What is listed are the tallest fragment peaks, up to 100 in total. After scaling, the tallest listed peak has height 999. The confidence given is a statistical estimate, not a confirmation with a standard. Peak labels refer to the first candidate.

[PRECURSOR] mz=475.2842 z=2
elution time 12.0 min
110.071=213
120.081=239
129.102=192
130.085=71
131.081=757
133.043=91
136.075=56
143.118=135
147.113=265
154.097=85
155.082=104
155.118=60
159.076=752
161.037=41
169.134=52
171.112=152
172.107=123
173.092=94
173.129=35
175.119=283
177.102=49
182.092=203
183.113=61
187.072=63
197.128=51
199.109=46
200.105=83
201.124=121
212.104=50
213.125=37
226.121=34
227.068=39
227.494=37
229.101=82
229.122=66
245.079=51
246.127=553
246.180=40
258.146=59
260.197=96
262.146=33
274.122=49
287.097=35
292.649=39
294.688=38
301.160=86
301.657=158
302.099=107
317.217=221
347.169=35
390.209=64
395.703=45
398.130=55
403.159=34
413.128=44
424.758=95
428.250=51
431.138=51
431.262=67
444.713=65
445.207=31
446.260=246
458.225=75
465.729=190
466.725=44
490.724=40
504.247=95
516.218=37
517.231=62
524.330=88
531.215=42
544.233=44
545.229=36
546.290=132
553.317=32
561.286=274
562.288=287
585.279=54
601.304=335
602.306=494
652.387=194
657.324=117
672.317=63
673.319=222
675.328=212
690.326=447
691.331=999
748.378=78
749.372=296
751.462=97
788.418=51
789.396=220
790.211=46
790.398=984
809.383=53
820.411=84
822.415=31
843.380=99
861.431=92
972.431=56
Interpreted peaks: 175.119 is y1 +R, 524.330 is y4 +VIH, 652.387 is y5 +Q, 751.462 is y6 +V, 424.758 is y7++ +P, 199.109 is b2 +TP, 171.112 is a2, 110.071 is imm. H
Best candidate: TPVQVIHR (0.90)
Monoisotopic mass: 948.5505 Da
Precursor mass error: +3.5 ppm
Backbone bonds with an ion: 5 of 7
Precursor neutral mass: 948.554 Da
Residues whose order the peaks leave open: V5-H7

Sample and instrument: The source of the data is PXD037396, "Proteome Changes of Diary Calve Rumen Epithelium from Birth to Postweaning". Sampled organism(s): Bos taurus. Sample conditions: strain: Holstein; material: rumen epithelium. The protease here was trypsin. MS/MS on Q Exactive HF, fragmentation by HCD.